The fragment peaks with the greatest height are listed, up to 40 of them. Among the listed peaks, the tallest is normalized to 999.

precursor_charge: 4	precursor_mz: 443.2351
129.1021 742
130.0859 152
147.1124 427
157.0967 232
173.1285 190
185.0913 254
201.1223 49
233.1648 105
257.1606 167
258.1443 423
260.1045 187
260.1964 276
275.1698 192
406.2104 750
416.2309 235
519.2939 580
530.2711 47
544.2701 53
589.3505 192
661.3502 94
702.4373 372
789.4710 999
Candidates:
- KGMVNNKFNAFIMQK (almost certain, 99%)
Formula: C79H128N22O20S2 | Calculated mass: 1768.9117 Da | Error: -0.2 ppm | Bond coverage: 7 of 14 | Protein's organism: Pseudomonas putida | Residues the ladder does not order: K1-V4, N6-K7, F8-F11
Interpreted peaks:
129.10,y1-H2O
130.09,y1-NH3
147.11,y1
257.16,y2-H2O
258.14,b7(3+)
260.10,internal MQ
275.17,y2
406.21,y3
416.23,b4
519.29,y4
530.27,b5
544.27,b10-NH3(2+)

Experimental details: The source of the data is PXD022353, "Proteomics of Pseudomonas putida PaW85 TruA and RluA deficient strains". Species: Pseudomonas putida KT2440. Sample conditions: strain: PaW85 (KT2440 isogenic); material: whole cells; genotype: truA deletion; medium: M9 glucose + casamino acids; time: mid-log phase. Protease used: trypsin. MS used: LTQ Orbitrap XL.